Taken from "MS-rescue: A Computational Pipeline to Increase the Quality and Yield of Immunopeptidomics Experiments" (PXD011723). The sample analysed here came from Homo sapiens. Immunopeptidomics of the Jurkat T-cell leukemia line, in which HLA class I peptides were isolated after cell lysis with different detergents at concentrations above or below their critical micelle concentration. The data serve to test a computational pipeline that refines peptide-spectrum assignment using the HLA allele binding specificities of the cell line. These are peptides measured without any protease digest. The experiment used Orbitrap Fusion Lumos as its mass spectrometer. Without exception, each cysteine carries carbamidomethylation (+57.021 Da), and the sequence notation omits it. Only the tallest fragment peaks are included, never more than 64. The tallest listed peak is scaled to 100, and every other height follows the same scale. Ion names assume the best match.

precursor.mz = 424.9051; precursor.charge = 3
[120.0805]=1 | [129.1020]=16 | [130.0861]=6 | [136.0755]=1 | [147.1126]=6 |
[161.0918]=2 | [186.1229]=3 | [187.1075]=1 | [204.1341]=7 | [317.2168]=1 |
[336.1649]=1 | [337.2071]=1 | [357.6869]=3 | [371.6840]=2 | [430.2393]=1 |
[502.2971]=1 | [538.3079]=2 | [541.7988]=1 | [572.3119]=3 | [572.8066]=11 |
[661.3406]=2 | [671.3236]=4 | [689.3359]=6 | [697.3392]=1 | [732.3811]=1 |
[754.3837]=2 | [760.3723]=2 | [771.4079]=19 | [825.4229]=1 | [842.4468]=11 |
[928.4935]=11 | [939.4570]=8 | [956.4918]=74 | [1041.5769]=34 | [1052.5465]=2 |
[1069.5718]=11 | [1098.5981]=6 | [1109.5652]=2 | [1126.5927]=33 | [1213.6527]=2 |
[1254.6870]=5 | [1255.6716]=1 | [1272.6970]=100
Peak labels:
y_1 +K 147.1126
y_2 +G 204.1341
y_3 +L 317.2168
y_5 +AN 502.2971
b_6 771.4079
b_7 +A 842.4468
b_8 +N 956.4918
b_9 +L 1069.5718
b_10 +G 1126.5927
y_1-18 129.1020
y_1-17 130.0861
y_2-18 186.1229
y_2-17 187.1075
b_4-17 538.3079
b_6-17 754.3837
b_7-17 825.4229
b_8-17 939.4570
b_9-17 1052.5465
b_10-17 1109.5652
a_8 928.4935
a_9 1041.5769
a_10 1098.5981
prec 1272.6970
Leading candidate: RLRETDANLGK
Match confidence: 0.99
Modified residues: none | Molecular formula: C52H93N19O18 | Precursor mass error: -0.9 ppm | Matched intensity: 87% | Cleavages seen: 5 of 10 | Protein's organism: Homo sapiens